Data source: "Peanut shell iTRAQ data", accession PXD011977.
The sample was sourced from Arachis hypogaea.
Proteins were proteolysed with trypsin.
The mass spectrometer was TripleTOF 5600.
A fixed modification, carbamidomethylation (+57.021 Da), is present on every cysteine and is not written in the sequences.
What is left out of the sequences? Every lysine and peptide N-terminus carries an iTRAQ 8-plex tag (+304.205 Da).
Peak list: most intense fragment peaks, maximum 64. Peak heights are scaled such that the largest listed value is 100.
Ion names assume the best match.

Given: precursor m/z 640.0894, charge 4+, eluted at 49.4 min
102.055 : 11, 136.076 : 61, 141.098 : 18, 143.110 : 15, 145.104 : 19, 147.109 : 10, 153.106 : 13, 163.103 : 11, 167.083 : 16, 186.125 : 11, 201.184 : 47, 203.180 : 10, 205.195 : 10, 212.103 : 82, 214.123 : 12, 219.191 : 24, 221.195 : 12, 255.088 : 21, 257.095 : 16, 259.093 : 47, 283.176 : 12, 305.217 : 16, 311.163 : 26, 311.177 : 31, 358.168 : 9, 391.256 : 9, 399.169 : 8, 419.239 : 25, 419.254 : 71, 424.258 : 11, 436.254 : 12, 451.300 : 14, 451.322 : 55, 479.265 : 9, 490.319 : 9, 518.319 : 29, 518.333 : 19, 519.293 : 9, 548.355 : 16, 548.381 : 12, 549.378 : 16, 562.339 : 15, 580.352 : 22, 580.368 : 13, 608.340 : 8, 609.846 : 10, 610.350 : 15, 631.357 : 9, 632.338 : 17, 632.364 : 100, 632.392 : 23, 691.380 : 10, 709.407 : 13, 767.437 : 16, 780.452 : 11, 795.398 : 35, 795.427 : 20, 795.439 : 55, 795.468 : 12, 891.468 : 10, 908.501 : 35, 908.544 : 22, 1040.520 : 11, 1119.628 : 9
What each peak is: 451.322 -> y1 +K, 580.368 -> y2 +E, 709.407 -> y3 +E, 780.452 -> y4 +A, 1040.520 -> y6 +ME, 419.254 -> b1 +N, 518.319 -> b2 +V, 632.364 -> b3 +N, 795.427 -> b4 +Y, 908.501 -> b5 +L, 1119.628 -> b7 +PN, 691.380 -> y3-18, 891.468 -> y5-18, 391.256 -> a1, 490.319 -> a2, 767.437 -> a4, 610.350 -> PNVLSV internal, 102.055 -> immonium E, 136.076 -> immonium Y
Putative peptide: NVNYLPNVLSVMEAEEK (confidence 99%)
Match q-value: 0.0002; Measured neutral mass: 2556.328 Da; Residues the ladder does not order: P6-N7, V8-V11, M12-E13